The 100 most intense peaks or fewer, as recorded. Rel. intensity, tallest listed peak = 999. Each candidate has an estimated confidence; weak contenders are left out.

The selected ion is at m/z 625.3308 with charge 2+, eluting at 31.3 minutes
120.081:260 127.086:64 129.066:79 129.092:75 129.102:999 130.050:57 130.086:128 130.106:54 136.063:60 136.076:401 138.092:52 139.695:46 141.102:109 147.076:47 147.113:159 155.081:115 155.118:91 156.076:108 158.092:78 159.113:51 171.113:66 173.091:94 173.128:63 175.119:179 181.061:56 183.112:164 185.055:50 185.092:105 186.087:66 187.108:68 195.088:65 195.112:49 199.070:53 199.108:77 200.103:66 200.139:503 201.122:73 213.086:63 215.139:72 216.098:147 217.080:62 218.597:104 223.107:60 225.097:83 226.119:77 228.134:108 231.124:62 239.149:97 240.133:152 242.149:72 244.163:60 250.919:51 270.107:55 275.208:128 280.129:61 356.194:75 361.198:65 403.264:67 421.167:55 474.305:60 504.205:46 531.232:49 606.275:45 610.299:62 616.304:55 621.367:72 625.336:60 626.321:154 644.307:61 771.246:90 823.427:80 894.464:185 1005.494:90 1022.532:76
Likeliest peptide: NLQASDFAQKK
Confidence in the match: 0.99
Competing matches: none in contention
Modified residues: none | Elemental formula: C54H88N16O18 | Theoretical neutral mass: 1248.6463 Da | Precursor error: +0.6 ppm | Matched intensity: 39% | Cleavages seen: 8 of 10 | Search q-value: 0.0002 | Observed mass: 1248.647 Da
Fragment ions:
120.081  immonium F
129.102  y1-H2O
130.086  y1-NH3
130.106  y1-H2O isotope
147.113  y1
200.139  a2
228.134  b2
275.208  y2
356.194  b3
403.264  y3
474.305  y4
621.367  y5
823.427  y7
894.464  y8
1005.494  y9-NH3
1022.532  y9

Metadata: Recorded for this sample: material: conidial surface peptides (trypsin shaving); medium: potato dextrose agar. Digestion protease: trypsin. The mass spectrometer was Q Exactive HF.